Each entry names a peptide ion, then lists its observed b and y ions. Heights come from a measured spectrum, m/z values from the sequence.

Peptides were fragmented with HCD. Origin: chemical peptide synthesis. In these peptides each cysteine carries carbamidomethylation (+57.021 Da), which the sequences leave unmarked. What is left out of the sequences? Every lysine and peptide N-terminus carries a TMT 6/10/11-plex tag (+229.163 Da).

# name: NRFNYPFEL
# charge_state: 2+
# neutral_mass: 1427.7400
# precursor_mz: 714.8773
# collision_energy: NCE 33
132.10/3.0 "y1",
261.14/3.0 "y2",
344.21/2.0 "b1",
381.22/8.0 "b4++",
408.21/2.0 "y3",
462.75/20.0 "b5++",
500.31/4.0 "b2",
505.27/19.0 "y4",
511.27/34.0 "b6++",
584.81/36.0 "b7++",
647.38/2.0 "b3",
649.33/100.0 "b8++",
668.33/4.0 "y5",
761.43/7.0 "b4",
924.49/17.0 "b5",
1168.61/5.0 "b7",
1297.65/2.0 "b8"

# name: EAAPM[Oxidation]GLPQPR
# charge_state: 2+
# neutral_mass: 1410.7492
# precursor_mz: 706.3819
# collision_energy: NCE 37
175.12/36.0 "y1",
272.17/21.0 "y2",
359.21/60.0 "b1",
400.23/1.0 "y3",
430.25/66.0 "b2",
456.24/3.0 "y8++",
497.28/25.0 "y4",
501.29/100.0 "b3",
598.34/3.0 "b4",
610.37/5.0 "y5",
667.39/21.0 "y6",
745.38/4.0 "b5",
802.40/13.0 "b6",
814.42/1.0 "y7",
911.48/10.0 "y8",
915.48/13.0 "b7",
982.51/3.0 "y9",
1053.55/5.0 "y10",
1140.59/3.0 "b9"

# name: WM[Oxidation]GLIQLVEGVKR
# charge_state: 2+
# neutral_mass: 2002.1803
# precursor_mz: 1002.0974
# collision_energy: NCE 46
175.12/70.5 "y1",
416.25/95.5 "b1",
532.38/36.4 "y2",
563.28/4.5 "b2",
620.31/11.4 "b3",
631.45/6.8 "y3",
688.47/100.0 "y4",
733.39/6.8 "b4",
817.51/15.9 "y5",
916.58/20.5 "y6",
1029.66/18.2 "y7",
1157.72/20.5 "y8",
1270.80/15.9 "y9",
1383.89/6.8 "y10",
1440.91/20.5 "y11"

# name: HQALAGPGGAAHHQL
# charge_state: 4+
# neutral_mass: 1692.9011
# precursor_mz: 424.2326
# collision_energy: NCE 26
132.10/3.0 "y1",
184.12/3.0 "b1++",
226.12/1.0 "y6+++",
248.15/72.0 "b2++",
260.16/4.0 "y2",
267.64/3.0 "y4++",
283.67/100.0 "b3++",
296.49/4.0 "y9+++",
303.16/7.0 "y5++",
315.49/3.0 "y10+++",
338.68/3.0 "y6++",
340.21/31.0 "b4++",
367.23/37.0 "b1",
375.73/17.0 "b5++",
397.22/12.0 "y3",
404.24/40.0 "b6++",
444.23/52.0 "y9++",
452.76/2.0 "b7++",
472.74/50.0 "y10++",
478.92/6.0 "b13+++",
481.27/12.0 "b8++",
495.29/12.0 "b2",
508.26/43.0 "y11++",
509.79/18.0 "b9++",
521.61/3.0 "b14+++",
534.28/11.0 "y4",
545.30/8.0 "b10++",
564.80/18.0 "y12++",
566.32/36.0 "b3",
580.82/2.0 "b11++",
600.32/7.0 "y13++",
605.32/11.0 "y5",
649.35/4.0 "b12++",
676.35/4.0 "y6",
679.41/7.0 "b4",
733.37/6.0 "y7",
750.45/9.0 "b5",
790.40/14.0 "y8",
807.47/9.0 "b6",
887.45/4.0 "y9",
944.47/2.0 "y10",
1015.51/2.0 "y11"

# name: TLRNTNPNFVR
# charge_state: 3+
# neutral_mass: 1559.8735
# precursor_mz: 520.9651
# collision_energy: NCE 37
175.12/97.0 "y1",
274.19/8.0 "y2",
300.71/14.0 "b3++",
316.68/9.0 "y5++",
331.22/11.0 "b1",
408.25/4.0 "b5++",
421.26/12.0 "y3",
444.30/17.0 "b2",
465.27/47.0 "b6++",
513.80/8.0 "b7++",
535.30/17.0 "y4",
570.82/100.0 "b8++",
615.84/4.0 "y10++",
632.35/86.0 "y5",
644.35/31.0 "b9++",
693.89/33.0 "b10++",
746.39/14.0 "y6",
815.49/5.0 "b5",
847.44/14.0 "y7",
929.54/9.0 "b6",
961.48/16.0 "y8",
1140.63/8.0 "b8",
1230.67/6.0 "y10"

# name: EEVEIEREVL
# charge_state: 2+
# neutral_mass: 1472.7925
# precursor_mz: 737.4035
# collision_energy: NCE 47
132.10/6.0 "y1",
231.17/9.0 "y2",
359.21/45.0 "b1",
360.21/4.0 "y3",
488.26/86.0 "b2",
516.31/19.0 "y4",
557.80/6.0 "b7++",
587.32/52.0 "b3",
645.36/13.0 "y5",
716.37/100.0 "b4",
758.44/9.0 "y6",
829.45/19.0 "b5",
887.48/3.0 "y7",
958.49/11.0 "b6",
986.55/5.0 "y8",
1115.59/4.0 "y9"

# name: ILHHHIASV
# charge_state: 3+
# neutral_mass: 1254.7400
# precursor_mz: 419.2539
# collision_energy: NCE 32
118.09/20.0 "y1",
205.12/28.0 "y2",
276.16/1.0 "y3",
297.20/2.0 "b3++",
343.25/8.0 "b1",
365.73/19.0 "b4++",
434.26/100.0 "b5++",
456.34/17.0 "b2",
490.80/24.0 "b6++",
526.32/13.0 "b7++",
569.84/3.0 "b8++",
593.40/33.0 "b3",
730.46/45.0 "b4",
867.52/1.0 "b5"

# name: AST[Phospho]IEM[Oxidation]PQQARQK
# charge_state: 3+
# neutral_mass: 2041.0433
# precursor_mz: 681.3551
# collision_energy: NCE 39
301.21/67.0 "b1",
330.72/6.0 "y3++",
366.24/7.0 "y4++",
376.28/47.0 "y1",
388.24/39.0 "b2",
430.27/9.0 "y5++",
504.33/44.0 "y2",
542.82/100.0 "y7++",
569.25/7.0 "b3",
616.34/48.0 "y8++",
680.86/47.0 "y9++",
682.34/12.0 "b4",
737.41/32.0 "y10++",
811.38/25.0 "b5",
958.42/7.0 "b6",
1084.64/17.0 "y7"